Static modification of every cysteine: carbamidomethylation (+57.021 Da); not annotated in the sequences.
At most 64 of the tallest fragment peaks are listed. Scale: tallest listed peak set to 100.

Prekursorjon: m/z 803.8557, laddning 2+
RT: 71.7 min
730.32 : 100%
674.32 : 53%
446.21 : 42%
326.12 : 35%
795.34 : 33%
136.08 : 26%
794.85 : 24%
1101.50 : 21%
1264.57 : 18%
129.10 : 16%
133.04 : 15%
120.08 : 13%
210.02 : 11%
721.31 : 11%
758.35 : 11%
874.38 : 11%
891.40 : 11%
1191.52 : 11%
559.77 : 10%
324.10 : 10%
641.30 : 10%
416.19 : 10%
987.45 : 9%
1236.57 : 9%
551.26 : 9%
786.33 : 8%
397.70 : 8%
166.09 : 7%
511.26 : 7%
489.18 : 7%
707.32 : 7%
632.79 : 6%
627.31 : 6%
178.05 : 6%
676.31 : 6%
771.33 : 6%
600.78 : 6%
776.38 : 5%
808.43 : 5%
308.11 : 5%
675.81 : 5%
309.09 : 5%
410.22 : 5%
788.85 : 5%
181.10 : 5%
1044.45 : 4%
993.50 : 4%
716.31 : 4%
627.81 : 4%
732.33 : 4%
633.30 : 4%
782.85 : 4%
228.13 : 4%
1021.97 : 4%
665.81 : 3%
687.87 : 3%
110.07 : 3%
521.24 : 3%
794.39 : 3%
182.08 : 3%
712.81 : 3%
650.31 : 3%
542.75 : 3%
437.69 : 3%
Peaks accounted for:
y1 +F	166.09
y2 +C	326.12
y3 +Y	489.18
y5 +LN	716.31
y8 +GRD	1044.45
y9 +F	1191.52
y10^2 +R	674.32
b4	416.19
b7 +FGR	776.38
b8 +D	891.40
b8^2	446.21
b10^2 +LN	559.77
b11^2 +Y	641.30
b12^2 +C	721.31
y2-H2O	308.11
y10-NH3^2	665.81
b8-NH3	874.38
b8-NH3^2	437.69
b10-NH3	1101.50
b10-NH3^2	551.26
b11-NH3	1264.57
b11-NH3^2	632.79
b12-NH3^2	712.81
p-H2O^2	794.85
p-NH3^2	795.34
int. LN	228.13
int. YC	324.10
Imm-F	120.08
Imm-C(cam)	133.04
Imm-Y	136.08
What it could be: {"GSDRFGRDLNYCF": 0.99}
Formula: C69H99N21O22S; Theoretical neutral mass: 1605.6994 Da; Mass error: -1.6 ppm; Matched intensity: 59%; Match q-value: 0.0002; Order taken from the database: G1-D3, G6-R7, L9-N10

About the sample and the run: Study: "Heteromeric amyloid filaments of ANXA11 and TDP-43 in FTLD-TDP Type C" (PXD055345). This one is from Homo sapiens. Sample details: material: prefrontal cortex, sarkosyl-insoluble filament extract; clinical group: FTLD-TDP type C; extract: sarkosyl-insoluble, chymotrypsin digest; fraction: 4. Proteolysis was carried out with chymotrypsin. Fragmentation by HCD; spectra measured on Q Exactive Plus.